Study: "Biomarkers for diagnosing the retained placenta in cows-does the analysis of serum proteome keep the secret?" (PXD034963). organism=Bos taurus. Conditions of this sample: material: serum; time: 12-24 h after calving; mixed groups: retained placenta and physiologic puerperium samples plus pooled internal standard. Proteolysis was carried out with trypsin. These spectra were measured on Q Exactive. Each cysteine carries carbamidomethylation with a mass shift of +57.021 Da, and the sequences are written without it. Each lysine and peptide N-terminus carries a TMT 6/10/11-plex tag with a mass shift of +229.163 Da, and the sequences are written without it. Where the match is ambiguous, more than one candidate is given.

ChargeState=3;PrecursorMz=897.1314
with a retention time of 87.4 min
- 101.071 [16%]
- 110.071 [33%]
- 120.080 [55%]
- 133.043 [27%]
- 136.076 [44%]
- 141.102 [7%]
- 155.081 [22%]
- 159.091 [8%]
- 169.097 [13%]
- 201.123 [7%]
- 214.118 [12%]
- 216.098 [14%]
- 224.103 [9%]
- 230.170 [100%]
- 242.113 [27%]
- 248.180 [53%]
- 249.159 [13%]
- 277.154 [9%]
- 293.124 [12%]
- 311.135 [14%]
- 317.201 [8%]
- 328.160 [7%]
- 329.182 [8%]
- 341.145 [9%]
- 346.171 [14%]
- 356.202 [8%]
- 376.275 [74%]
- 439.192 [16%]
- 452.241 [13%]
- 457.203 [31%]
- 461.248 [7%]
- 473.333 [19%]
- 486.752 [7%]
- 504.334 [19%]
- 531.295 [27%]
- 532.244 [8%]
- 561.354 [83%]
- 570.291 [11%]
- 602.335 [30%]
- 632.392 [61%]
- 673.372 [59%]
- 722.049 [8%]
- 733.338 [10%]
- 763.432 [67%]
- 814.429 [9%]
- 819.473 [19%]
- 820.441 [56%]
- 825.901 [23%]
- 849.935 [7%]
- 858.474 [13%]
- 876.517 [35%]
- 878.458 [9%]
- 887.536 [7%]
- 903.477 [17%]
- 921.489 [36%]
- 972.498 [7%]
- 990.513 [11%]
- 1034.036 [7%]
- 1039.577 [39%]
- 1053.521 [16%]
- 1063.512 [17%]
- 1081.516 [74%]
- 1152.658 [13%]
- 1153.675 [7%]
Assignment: SVDAAFTCPGSSQLYIMAGQK - 0.99
Mods: only the fixed ones
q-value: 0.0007
From protein: Hemopexin (HPX, Q3SZV7)
Species: Bos taurus
Specificity: one end was not made by the enzyme
Stretches of unproven order: V2-D3, P9-Q13
Matched peaks:
101.071 → Q immonium
120.080 → F immonium
133.043 → C(cam) immonium
136.076 → Y immonium
155.081 → internal PG
216.098 → internal SQ
224.103 → internal PGS-H2O
230.170 → whole tag
242.113 → internal PGS
249.159 → internal LY-CO
277.154 → internal LY
317.201 → b1
329.182 → internal SQL
376.275 → y1
457.203 → internal PGSSQ
504.334 → y2
531.295 → b3
561.354 → y3
570.291 → internal PGSSQL
602.335 → b4
632.392 → y4
673.372 → b5
763.432 → y5
820.441 → b6
876.517 → y6
903.477 → b7-H2O
921.489 → b7
1039.577 → y7
1053.521 → a8
1063.512 → b8-H2O
1081.516 → b8
1152.658 → y8